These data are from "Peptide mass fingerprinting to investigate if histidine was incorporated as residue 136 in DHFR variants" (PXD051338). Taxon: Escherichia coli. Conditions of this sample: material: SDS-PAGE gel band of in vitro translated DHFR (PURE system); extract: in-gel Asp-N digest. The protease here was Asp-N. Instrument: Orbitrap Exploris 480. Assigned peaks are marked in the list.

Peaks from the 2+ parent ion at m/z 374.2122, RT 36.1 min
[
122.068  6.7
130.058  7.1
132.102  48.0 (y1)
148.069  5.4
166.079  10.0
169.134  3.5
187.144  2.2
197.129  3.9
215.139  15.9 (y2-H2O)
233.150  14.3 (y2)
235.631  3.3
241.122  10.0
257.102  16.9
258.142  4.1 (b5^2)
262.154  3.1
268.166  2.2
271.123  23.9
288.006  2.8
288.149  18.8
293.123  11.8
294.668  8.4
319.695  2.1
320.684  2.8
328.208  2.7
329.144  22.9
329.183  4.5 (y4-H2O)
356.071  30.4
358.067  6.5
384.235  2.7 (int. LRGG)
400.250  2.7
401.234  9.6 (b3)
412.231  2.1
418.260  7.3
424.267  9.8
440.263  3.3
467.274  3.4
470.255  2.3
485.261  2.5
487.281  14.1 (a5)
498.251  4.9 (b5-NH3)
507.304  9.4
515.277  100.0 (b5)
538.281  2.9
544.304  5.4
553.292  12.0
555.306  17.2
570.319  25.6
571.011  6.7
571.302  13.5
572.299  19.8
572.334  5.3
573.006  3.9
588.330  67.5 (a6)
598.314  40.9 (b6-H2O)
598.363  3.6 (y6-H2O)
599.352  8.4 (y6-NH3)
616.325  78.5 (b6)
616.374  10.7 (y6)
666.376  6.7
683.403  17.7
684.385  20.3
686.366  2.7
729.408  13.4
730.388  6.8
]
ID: MLRGGTL (45%)
Precursor neutral mass: 746.410 Da